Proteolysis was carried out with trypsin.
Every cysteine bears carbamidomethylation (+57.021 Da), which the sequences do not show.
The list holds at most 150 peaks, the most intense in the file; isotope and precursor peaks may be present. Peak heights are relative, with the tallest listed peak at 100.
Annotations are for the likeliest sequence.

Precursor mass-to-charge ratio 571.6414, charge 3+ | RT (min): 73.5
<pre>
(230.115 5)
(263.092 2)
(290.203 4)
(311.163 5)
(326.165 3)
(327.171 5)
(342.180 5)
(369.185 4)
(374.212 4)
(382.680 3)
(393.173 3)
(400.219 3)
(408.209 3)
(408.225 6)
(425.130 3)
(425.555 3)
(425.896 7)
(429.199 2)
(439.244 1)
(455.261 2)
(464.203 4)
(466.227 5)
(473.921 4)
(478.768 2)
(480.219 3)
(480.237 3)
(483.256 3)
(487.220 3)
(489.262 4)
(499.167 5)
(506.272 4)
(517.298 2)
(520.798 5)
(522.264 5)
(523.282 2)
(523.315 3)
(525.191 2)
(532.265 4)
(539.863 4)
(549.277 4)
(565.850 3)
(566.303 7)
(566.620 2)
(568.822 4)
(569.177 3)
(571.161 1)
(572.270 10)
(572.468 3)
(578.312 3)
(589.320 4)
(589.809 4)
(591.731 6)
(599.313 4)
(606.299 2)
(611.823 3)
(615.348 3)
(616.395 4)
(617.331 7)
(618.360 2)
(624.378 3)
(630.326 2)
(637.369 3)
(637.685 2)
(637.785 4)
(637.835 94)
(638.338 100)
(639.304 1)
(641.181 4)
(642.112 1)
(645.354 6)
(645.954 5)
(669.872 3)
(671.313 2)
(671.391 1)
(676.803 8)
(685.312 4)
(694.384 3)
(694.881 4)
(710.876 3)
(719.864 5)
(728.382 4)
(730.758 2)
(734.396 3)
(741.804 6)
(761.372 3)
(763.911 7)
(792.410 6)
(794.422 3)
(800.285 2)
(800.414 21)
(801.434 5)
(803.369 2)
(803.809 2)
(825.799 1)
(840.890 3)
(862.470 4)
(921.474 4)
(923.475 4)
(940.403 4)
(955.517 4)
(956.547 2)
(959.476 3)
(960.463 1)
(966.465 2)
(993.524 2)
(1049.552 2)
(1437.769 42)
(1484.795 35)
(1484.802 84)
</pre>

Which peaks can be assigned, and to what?
y4 (532.265) | y5 +L (645.354) | y6 +F (792.410) | y7 +E (921.474) | y8 +K (1049.552) | y10 2+ +GA (589.320) | y11 2+ +P (637.835) | y12 2+ +L (694.384) | y13 +P (1484.802) | y14 2+ +D (800.414) | b3 +IDP (326.165) | b4 +L (439.244) | y3-NH3 (400.219) | y13-NH3 2+ (734.396) | y11 2+ M+1 (638.338) | y12 2+ M+1 (694.881)

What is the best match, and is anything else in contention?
{"IDPLPGAKEFLDELR": "99%"}